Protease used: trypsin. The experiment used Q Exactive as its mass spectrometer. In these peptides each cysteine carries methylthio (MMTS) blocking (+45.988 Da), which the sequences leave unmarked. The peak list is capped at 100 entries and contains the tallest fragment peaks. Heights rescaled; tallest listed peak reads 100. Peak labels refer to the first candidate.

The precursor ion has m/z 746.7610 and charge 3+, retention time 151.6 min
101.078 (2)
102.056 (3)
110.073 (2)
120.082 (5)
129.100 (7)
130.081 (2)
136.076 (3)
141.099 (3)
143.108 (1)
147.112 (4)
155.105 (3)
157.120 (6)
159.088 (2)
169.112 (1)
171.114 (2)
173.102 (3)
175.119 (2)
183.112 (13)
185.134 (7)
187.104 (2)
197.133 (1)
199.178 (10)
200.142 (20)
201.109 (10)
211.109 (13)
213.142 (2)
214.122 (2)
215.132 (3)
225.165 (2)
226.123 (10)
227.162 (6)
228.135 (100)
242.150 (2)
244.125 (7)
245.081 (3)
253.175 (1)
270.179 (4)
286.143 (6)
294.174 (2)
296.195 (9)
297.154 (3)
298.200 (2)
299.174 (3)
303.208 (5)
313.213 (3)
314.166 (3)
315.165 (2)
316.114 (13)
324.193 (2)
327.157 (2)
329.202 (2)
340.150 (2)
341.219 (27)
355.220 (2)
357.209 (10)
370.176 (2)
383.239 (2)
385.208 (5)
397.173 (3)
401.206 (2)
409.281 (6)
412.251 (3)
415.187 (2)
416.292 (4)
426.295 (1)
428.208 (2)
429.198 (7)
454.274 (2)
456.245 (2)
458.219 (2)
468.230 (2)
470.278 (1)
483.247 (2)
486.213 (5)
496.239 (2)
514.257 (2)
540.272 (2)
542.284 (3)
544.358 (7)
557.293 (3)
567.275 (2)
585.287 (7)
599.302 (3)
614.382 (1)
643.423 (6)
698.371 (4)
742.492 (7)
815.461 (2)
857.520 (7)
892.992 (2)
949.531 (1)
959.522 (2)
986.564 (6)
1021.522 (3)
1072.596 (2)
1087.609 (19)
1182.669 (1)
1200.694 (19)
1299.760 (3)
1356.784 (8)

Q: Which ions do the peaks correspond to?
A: 102.056 Imm-E, 147.112 y(1), 171.114 internal-LG, 200.142 a(2), 211.109 b(2)-NH3, 228.135 b(2), 242.150 internal-QL, 270.179 internal-LGV, 316.114 internal-AED, 324.193 b(3)-NH3, 341.219 b(3), 385.208 internal-DLGV, 429.198 internal-IAED, 544.358 y(4), 643.423 y(5), 742.492 y(6), 857.520 y(7), 892.992 y(16)^2, 949.531 y(17)^2, 986.564 y(8), 1087.609 y(9), 1200.694 y(10), 1299.760 y(11), 1356.784 y(12)

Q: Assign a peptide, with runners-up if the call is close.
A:
- INIIAEDLGVITEDVVQLRK, 99%